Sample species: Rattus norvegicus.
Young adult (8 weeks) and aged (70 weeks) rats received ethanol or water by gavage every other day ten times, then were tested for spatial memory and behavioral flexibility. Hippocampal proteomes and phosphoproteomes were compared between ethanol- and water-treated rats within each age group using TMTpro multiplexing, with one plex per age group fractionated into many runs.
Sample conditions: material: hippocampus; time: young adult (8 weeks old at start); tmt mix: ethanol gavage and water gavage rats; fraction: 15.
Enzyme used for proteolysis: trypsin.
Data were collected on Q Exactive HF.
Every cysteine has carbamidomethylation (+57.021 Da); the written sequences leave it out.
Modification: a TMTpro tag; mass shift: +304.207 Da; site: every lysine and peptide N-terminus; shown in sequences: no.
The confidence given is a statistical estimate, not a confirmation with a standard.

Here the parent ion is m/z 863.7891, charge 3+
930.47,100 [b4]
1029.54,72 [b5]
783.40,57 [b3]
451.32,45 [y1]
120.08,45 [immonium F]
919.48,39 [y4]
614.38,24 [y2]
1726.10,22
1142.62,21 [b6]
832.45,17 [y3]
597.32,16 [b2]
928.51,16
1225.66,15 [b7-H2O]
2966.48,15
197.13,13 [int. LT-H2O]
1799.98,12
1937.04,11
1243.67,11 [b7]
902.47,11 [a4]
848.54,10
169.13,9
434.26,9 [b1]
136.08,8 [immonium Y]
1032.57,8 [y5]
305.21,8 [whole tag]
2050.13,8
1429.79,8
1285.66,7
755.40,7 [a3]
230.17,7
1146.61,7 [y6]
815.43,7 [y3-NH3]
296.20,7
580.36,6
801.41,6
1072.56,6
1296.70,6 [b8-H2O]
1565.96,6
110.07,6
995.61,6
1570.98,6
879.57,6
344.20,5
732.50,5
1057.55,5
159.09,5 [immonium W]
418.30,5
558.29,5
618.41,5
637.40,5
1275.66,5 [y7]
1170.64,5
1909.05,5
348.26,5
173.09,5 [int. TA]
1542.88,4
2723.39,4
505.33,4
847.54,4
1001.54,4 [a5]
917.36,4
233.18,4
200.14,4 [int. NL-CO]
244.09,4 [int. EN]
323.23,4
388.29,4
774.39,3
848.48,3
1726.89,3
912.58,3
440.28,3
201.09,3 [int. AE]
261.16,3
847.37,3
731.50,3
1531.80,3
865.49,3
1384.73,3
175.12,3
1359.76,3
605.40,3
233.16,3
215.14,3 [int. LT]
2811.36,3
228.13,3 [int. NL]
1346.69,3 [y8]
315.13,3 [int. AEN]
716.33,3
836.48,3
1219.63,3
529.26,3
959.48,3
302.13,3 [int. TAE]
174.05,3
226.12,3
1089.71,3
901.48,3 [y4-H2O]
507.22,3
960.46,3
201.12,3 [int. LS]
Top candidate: EYWFVLTAENLSW[Dioxidation]YK
ID confidence: probable, 90%
Backbone bonds with an ion: 14 of 14 | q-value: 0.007 | From protein: Dynamin-1 (Dnm1, P21575) | Position in protein: 540-554 | Measured neutral mass: 2588.345 Da